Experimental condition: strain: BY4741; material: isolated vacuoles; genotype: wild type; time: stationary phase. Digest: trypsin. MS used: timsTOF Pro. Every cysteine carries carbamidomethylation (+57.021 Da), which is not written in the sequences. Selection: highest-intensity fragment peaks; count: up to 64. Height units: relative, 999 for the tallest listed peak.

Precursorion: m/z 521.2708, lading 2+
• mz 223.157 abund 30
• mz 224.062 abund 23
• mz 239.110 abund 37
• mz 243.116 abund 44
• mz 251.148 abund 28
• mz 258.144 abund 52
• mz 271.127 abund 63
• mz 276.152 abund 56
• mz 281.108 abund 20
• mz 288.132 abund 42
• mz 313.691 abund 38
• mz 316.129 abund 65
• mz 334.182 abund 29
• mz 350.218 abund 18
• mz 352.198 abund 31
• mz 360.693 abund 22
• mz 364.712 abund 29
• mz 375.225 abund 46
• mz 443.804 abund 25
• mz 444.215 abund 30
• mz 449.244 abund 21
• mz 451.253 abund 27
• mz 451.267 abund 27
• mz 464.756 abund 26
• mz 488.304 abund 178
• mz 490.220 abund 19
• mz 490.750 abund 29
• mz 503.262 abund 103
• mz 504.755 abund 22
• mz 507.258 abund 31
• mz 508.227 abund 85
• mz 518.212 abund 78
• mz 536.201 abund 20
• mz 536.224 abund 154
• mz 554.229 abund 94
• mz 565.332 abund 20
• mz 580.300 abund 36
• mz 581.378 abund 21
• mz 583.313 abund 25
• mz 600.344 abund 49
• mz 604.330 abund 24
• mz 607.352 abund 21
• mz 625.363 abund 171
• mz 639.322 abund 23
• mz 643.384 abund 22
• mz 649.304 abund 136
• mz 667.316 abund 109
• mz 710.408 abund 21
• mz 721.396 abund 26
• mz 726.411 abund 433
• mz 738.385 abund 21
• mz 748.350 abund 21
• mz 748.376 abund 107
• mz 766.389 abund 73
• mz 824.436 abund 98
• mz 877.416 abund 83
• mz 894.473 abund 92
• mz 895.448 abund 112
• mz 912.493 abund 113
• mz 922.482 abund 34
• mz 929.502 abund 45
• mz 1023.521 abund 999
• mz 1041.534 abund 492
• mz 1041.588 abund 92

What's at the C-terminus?
Lysine, i.e. K.

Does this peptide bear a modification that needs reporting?
None to report.

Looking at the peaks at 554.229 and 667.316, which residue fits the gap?
The distance between the peaks is 113.087, which fits the residue mass of leucine or isoleucine (L/I), 113.084.

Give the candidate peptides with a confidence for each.
EWTHLVEK, probability 99%

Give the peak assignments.
- 1041.53: p
- 726.41: y6
- 488.30: y4
- 625.36: y5
- 536.22: b4-H2O
- 649.30: b5-H2O
- 912.49: y7
- 895.45: b7
- 667.32: b5
- 748.38: b6-H2O
- 554.23: b4
- 894.47: y7-H2O
- 877.42: b7-H2O
- 766.39: b6
- 316.13: b2
- 276.15: y2
- 258.14: y2-H2O
- 375.23: y3
- 288.13: a2
- 352.20: internal THL
- 251.15: internal HL
- 451.27: internal THLV
- 639.32: a5
- 607.35: y5-H2O
- 738.39: a6
- 350.22: internal HLV